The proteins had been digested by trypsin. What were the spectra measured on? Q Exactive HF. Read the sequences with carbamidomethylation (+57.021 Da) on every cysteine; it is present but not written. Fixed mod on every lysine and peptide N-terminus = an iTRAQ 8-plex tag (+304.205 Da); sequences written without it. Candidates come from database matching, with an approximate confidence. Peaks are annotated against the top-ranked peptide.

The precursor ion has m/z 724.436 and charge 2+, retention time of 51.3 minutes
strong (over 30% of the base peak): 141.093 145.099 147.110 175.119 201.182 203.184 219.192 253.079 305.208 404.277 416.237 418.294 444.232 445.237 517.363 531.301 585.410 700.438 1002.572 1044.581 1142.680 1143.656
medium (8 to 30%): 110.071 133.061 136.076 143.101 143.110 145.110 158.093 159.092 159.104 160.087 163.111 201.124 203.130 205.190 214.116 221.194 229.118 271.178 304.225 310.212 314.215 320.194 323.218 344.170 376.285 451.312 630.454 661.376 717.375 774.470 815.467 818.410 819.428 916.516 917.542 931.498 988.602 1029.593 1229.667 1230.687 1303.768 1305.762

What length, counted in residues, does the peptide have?
10 residues in total.

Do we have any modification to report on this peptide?
No modifications to list.

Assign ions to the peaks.
b1 at 404.277; y1 at 175.119; y4 at 531.301; y9 at 1044.581; b2 at 517.363; y7 at 818.410; y8 at 931.498; Imm-W at 159.092; y2-NH3 at 344.170; b3 at 630.454; a1 at 376.285; y1-NH3 at 158.093; b7 at 988.602; y6 at 717.375

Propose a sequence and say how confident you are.
VLITADAVWR
Confidence: high, 99%

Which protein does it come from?
acetate--CoA ligase (C7M84_015937, A0A3R7M3A5), residues 236 to 245.